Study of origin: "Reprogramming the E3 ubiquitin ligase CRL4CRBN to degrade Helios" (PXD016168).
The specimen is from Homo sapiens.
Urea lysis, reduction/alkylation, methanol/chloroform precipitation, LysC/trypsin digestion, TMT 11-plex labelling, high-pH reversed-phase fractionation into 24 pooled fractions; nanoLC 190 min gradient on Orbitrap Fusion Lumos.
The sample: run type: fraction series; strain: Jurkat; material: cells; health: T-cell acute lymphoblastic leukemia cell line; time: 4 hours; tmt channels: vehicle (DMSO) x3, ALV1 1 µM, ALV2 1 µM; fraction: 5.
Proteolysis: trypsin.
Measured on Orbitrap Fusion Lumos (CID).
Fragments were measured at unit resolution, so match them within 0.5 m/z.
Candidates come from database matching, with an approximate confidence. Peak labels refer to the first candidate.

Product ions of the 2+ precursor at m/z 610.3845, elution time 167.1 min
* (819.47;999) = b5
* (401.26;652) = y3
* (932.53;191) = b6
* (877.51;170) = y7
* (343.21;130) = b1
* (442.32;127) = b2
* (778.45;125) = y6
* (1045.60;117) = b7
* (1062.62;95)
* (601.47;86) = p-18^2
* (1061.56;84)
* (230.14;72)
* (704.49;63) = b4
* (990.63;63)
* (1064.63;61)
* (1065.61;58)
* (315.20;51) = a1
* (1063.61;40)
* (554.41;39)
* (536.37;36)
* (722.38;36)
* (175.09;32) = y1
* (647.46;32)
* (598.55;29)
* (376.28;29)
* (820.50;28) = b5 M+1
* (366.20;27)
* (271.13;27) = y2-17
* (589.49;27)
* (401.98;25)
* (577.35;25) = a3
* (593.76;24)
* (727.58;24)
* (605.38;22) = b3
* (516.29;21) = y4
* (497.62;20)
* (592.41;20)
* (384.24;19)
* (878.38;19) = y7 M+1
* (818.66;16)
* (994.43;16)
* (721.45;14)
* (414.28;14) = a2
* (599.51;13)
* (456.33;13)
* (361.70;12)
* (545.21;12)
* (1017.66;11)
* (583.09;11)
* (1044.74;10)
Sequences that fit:
#1 [TMT6plex]-LVYVDLLR	99%
Formula: C55[13C]4H99N12[15N]O14
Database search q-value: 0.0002
Protein match: BCL-6 corepressor (BCOR, Q6W2J9)
Residues: 803-810
Protein's organism: Homo sapiens
Order not shown by the fragments: none